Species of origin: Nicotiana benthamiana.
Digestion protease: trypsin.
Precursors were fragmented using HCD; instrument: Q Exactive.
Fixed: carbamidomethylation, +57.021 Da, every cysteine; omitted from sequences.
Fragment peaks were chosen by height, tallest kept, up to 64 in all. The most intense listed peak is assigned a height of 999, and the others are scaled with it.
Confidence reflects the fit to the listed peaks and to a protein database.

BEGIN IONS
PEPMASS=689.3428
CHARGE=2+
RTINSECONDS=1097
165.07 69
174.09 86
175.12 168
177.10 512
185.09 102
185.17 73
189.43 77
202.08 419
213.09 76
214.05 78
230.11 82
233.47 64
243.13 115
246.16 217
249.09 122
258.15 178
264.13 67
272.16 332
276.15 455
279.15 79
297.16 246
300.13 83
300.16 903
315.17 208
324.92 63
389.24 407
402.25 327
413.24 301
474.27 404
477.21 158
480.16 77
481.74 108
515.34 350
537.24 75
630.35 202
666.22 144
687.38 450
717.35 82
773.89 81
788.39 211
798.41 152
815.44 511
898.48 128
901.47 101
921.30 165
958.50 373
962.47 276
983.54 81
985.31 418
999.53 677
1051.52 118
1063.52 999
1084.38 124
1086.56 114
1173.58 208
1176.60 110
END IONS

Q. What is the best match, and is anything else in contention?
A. NSITM(ox)QGDIGVAR
Estimated confidence: 0.99

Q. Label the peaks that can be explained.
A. 174.09 a2 | 175.12 y1 | 202.08 b2 | 246.16 y2 | 297.16 b3-H2O | 315.17 b3 | 402.25 y4 | 481.74 y9(2+) | 515.34 y5 | 630.35 y6 | 687.38 y7 | 798.41 y8-NH3 | 815.44 y8 | 898.48 y9-CH4SO | 962.47 y9 | 999.53 y10-CH4SO | 1063.52 y10 | 1176.60 y11

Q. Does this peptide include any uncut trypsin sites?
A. There are none.

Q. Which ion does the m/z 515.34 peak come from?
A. m/z 515.34 = y5; the last 5 residues (IGVAR), charge 1+.